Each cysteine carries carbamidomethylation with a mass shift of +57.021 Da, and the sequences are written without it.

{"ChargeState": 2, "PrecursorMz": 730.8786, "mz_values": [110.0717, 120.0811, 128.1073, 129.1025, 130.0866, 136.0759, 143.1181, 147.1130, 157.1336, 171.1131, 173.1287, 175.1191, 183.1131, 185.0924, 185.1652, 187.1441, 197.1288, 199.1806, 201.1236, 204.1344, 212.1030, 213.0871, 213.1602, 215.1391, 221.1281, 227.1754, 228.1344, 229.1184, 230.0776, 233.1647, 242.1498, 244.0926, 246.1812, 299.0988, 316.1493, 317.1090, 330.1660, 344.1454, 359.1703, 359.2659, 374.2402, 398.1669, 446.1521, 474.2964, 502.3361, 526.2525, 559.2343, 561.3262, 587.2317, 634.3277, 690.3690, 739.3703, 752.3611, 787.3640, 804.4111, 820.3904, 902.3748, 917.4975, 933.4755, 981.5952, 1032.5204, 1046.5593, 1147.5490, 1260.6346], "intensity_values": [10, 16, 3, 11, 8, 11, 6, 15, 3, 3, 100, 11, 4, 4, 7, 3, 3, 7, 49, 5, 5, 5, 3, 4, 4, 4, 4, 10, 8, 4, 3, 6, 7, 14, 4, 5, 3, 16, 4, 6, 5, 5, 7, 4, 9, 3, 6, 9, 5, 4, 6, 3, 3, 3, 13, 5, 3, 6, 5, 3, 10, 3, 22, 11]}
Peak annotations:
147.11	y_1 +K
246.18	y_2 +V
359.27	y_3 +I
474.30	y_4 +D
561.33	y_5 +S
690.37	y_6 +E
804.41	y_7 +N
917.50	y_8 +L
1032.52	y_9 +D
1147.55	y_10 +D
1260.63	y_11 +I
201.12	b_2 +SI
129.10	y_1-H2O
130.09	y_1-NH3
183.11	b_2-H2O
526.25	b_5-H2O
173.13	a_2
185.17	IV-CO internal
199.18	II-CO internal
213.16	IV internal
227.18	II internal
228.13	LN internal
229.12	ID internal
244.09	NE internal
316.15	SDI internal
344.15	IDD internal
446.15	NESD internal
Plausible peptides:
1) SIIDDLNESDIVK [secure]
Modified residues: none
Chemical formula: C62H105N15O25
Error: +1.4 ppm
Matched intensity: 64%
Backbone bonds with an ion: 11 of 12
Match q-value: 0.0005
Neutral mass: 1459.743 Da
Order not shown by the fragments: S1-I2

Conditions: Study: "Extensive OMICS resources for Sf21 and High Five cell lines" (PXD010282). Species in the dataset: Spodoptera frugiperda and Trichoplusia ni. Recorded for this sample: strain: Sf21; material: cells; extract: tryptic peptides, high pH reversed-phase prefractionated; method: MaxQuant Andromeda peak list, HCD FTMS. enzyme=trypsin. Processing: isotope clusters collapsed and converted to charge 1; other peaks left as measured.